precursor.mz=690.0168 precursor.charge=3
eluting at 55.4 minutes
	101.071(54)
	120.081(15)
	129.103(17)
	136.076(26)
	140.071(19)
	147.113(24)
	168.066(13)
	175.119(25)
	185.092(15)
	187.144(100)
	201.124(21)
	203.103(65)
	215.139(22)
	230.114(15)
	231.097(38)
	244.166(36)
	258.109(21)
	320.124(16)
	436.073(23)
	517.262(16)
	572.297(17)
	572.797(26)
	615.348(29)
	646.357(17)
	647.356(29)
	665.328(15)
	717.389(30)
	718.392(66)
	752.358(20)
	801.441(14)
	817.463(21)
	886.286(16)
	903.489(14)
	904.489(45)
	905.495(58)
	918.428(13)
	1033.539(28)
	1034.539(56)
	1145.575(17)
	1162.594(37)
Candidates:
  LDIDHASPSLAM[+15.9949]SVAAGATPK	90%
Mods: oxidation on M12
Formula: C88H146N24O31S
Calculated mass: 2067.0307 Da
Precursor error: -1.0 ppm
Intensity explained: 17%
Cleavages seen: 6 of 20
Taxon: Phaeodactylum tricornutum
Residues whose order the peaks leave open: L1-A6, P8-M12, S13-V14, A15-T19
Peak labels:
- y1, 147.11
- y2, 244.17
- y7, 615.35
- y9, 801.44
- b6, 665.33
- b7, 752.36
- y1-H2O, 129.10
- b9-H2O, 918.43
- a2, 201.12

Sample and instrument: Species sampled: Phaeodactylum tricornutum. Sample details: strain: Pt1 CCMP2561; material: cells; time: 7 days. The protease used was trypsin. Measured on Q Exactive HF (HCD).